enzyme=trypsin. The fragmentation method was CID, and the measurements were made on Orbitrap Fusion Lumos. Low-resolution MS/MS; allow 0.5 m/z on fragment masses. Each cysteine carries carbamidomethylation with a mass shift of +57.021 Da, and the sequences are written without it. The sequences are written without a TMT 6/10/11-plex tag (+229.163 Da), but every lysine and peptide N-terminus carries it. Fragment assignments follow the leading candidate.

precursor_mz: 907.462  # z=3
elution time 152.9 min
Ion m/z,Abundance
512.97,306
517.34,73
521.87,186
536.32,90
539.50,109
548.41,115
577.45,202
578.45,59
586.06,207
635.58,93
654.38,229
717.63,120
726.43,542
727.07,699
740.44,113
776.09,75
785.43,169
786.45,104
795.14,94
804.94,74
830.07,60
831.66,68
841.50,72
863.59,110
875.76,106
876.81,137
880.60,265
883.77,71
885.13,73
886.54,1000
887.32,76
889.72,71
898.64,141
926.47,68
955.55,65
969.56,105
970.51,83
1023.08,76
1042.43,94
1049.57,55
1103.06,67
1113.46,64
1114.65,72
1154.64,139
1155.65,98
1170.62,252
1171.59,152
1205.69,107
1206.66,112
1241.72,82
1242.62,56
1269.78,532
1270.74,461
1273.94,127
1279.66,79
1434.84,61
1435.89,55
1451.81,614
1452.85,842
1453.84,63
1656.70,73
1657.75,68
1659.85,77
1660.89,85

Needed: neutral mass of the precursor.
It comes to 2719.364 Da, via (m/z − 1.00728) × 3.

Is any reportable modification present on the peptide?
Yes. To report: oxidation on M1.

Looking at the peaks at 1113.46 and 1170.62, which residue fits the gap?
A gap of 57.16 fits glycine (G), residue mass 57.02.

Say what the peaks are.
517.34 (y4), 654.38 (y5 +H), 785.43 (y6 +M), 898.64 (y7 +L), 969.56 (y8 +A), 1154.64 (y10 +NA), 1451.81 (y13 +PSL), 726.43 (y13++), 776.09 (y14++ +V), 883.77 (y17++ +SAG), 577.45 (b3 +M[+15.9949]AE), 740.44 (b4 +Y), 841.50 (b5 +T), 955.55 (b6 +N), 1042.43 (b7 +S), 521.87 (b7++), 1113.46 (b8 +A), 1170.62 (b9 +G), 586.06 (b9++), 1269.78 (b10 +V), 635.58 (b10++), 876.81 (b15++), 1273.94 (b22++), 880.60 (y7-H2O), 1434.84 (y13-NH3), 717.63 (y13-H2O++), 1241.72 (a10), 578.45 (b3 isotope), 786.45 (y6 isotope), 970.51 (y8 isotope), 1155.65 (y10 isotope), 1171.59 (b9 isotope), 1270.74 (b10 isotope), 1435.89 (y13-NH3 isotope)

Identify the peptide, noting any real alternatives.
1. M[+15.9949]AEYTNSAGVPSLNAALMHTLQR (very high)